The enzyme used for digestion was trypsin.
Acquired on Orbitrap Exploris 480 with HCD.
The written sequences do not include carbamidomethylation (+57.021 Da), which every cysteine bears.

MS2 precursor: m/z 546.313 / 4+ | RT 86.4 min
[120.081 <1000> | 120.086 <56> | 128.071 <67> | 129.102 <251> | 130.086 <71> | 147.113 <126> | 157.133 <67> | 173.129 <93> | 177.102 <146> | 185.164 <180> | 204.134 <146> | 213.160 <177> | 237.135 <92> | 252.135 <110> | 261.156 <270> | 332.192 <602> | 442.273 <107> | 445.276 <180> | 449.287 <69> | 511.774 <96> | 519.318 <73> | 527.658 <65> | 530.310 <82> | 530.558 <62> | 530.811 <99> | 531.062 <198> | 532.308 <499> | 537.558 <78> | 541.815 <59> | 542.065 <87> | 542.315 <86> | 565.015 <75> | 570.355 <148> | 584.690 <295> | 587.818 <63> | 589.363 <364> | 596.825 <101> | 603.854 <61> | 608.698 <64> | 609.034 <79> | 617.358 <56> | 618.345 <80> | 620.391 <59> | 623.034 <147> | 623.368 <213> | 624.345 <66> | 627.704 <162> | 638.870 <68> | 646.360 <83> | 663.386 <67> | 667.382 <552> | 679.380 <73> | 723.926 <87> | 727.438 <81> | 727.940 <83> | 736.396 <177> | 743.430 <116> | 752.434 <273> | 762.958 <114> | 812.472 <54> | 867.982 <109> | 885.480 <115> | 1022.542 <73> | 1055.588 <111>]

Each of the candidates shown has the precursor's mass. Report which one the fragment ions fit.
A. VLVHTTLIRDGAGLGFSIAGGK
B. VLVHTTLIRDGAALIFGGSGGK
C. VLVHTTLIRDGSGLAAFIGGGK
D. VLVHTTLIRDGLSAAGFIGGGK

Best fit: A
Matched b and y ion counts: 15 for A, 8 for B, 7 for C and 7 for D.

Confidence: firm
Marked peaks: 120.081 -> imm(F); 129.102 -> y1-H2O; 130.086 -> y1-NH3; 147.113 -> y1; 185.164 -> a2; 204.134 -> y2; 213.160 -> b2; 237.135 -> int. VH; 261.156 -> y3; 332.192 -> y4; 445.276 -> y5; 449.287 -> b4; 532.308 -> y6; 541.815 -> parent-H2O++++; 542.065 -> parent-H2O++++ isotope; 542.315 -> parent-H2O++++ 2nd isotope; 624.345 -> y19+++; 638.870 -> b12++; 667.382 -> b13++; 679.380 -> y7; 723.926 -> b14++; 736.396 -> y8; 743.430 -> b15-H2O++; 752.434 -> b15++